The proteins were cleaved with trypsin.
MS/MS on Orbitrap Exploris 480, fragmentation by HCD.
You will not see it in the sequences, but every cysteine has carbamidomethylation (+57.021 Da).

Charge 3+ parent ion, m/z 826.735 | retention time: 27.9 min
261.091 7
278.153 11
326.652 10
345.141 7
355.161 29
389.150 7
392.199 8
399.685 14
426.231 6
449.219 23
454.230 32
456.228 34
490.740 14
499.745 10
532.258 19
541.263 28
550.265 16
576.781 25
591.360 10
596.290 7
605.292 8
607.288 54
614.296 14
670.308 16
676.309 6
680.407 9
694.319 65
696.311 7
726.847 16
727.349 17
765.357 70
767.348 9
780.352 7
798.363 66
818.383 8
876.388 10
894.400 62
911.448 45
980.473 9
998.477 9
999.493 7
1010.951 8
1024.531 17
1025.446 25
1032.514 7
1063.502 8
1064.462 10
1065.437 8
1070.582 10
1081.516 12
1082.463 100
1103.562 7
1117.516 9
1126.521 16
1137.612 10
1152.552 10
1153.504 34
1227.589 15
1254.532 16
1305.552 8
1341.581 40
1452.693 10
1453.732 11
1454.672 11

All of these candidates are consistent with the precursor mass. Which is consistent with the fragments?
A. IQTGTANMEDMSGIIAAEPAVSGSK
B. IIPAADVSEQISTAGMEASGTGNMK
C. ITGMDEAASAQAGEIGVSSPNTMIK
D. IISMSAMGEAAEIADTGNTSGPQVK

The peptide is IIPAADVSEQISTAGMEASGTGNMK (B). In terms of matched b and y ions, the counts are 0 for A, 19 for B, 1 for C and 1 for D.

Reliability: 99%
Fragment matches:
ion	m/z
y11	1082.463
y8	765.357
y7	694.319
y9	894.400
y6	607.288
y14	1341.581
y12	1153.504
int(PAADV)	454.230
int(PAAD)	355.161
int(PAADVS)	541.263
y10	1025.446
y4	449.219
y5-H2O	532.258
b10	1024.531
y13	1254.532
y5	550.265
y23^2	1126.521
y2	278.153
y15	1454.672
b15	1453.732
y9-H2O	876.388
b11	1137.612
y11-H2O	1064.462
y23-H2O^2	1117.516
b7	680.407
y11-NH3	1065.437
y3	392.199
int(SEQ)	345.141
int(ME)	261.091
int(AGME)	389.150
y7-H2O	676.309